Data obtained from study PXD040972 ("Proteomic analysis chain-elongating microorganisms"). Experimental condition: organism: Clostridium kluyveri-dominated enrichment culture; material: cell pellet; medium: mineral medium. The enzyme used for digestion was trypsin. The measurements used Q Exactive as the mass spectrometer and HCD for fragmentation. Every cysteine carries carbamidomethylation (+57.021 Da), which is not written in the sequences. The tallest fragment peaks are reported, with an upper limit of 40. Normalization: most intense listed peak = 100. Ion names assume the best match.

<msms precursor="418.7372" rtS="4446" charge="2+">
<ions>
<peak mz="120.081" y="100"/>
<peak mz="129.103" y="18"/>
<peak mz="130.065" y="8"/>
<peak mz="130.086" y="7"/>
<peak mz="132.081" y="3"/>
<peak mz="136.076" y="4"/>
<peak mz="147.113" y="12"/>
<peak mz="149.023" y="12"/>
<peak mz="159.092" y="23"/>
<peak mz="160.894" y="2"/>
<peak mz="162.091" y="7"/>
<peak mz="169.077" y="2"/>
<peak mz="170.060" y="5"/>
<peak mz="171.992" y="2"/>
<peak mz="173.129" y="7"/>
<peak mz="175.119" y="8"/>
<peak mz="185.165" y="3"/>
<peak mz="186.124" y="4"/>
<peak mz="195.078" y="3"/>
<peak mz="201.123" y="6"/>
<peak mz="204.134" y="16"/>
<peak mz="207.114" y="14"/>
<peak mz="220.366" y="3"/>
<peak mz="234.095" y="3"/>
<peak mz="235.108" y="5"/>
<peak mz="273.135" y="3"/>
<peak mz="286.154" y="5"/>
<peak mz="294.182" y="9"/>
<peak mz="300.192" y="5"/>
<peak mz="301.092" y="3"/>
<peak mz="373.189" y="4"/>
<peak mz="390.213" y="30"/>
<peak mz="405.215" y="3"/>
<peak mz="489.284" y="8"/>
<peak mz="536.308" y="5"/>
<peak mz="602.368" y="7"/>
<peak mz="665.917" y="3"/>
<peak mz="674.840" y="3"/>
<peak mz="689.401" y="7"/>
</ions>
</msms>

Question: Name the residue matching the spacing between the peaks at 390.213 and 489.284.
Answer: Subtraction gives 99.071, which matches the residue mass of valine (V) (99.068).

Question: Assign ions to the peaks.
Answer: y1 (147.11), y2 (204.13), y3 (390.21), y4 (489.28), y5 (602.37), y6 (689.40), b2 (235.11), y1-H2O (129.10), y1-NH3 (130.09), y2-H2O (186.12), y3-NH3 (373.19), a2 (207.11), internal SI-CO (173.13), internal SI (201.12), internal VW (286.15), internal SIV (300.19), immonium F (120.08), immonium W (159.09)

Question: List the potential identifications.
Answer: FSIVWGK, very strong, 99%

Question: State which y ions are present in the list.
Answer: y1, y2, y3, y4, y5 and y6.